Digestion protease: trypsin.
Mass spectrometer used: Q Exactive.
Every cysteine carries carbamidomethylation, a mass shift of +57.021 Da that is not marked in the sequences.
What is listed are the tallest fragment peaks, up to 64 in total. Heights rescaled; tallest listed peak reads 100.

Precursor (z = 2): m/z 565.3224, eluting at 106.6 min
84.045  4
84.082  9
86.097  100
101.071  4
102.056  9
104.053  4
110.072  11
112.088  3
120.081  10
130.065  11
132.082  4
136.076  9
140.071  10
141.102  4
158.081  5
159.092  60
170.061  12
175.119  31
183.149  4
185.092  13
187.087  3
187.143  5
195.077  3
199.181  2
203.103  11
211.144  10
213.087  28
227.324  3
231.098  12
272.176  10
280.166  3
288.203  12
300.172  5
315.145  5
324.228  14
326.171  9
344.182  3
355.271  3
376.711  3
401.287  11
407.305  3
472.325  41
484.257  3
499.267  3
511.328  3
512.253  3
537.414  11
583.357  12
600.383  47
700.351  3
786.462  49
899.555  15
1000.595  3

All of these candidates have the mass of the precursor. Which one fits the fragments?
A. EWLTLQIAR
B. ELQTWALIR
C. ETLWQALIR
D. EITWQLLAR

Candidate C.

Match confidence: confident, 99%
Ions assigned: y1 = 175.119, y2 = 288.203, y3 = 401.287, y4 = 472.325, y5 = 600.383, y6 = 786.462, y7 = 899.555, y8 = 1000.595, b2 = 231.098, b3 = 344.182, y5-NH3 = 583.357, b2-H2O = 213.087, b3-H2O = 326.171, b4-H2O = 512.253, a1 = 102.056, a2 = 203.103, int LW-CO = 272.176, int LW = 300.172, int WQ = 315.145, int LWQA = 499.267, Imm-E-H2O = 84.045, Imm-L/I = 86.097, Imm-Q = 101.071, Imm-R-NH3 = 112.088, Imm-W = 159.092